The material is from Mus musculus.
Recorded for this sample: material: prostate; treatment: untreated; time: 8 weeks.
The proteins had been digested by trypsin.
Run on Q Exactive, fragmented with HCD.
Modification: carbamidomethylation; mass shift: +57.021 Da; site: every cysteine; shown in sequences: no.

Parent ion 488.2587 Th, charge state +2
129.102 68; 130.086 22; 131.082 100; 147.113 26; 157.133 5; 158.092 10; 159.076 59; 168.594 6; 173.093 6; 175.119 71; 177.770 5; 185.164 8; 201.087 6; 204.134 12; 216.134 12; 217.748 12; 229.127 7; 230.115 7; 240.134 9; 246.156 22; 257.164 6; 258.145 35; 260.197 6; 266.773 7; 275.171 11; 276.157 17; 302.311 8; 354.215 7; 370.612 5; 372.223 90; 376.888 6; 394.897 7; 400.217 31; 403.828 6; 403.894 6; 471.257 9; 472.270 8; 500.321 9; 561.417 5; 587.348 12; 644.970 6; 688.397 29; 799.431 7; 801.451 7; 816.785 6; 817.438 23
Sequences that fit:
1) SAETSKPAGK: high
Modifications: none; Molecular formula: C40H70N12O16; Calculated monoisotopic mass: 974.5033 Da; Precursor error: -0.4 ppm; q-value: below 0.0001; Organism: Mus musculus; Precursor neutral mass: 974.503 Da; Residues whose order the peaks leave open: S1-A2
Fragment assignments: 147.11 is y1, 204.13 is y2, 275.17 is y3, 372.22 is y4, 500.32 is y5, 587.35 is y6, 688.40 is y7, 817.44 is y8, 159.08 is b2, 129.10 is y1-18, 130.09 is y1-17, 258.15 is y3-17, 354.22 is y4-18, 799.43 is y8-18, 400.22 is y8-18^2, 131.08 is a2, 173.09 is internal-AE-28, 201.09 is internal-AE, 216.13 is internal-SK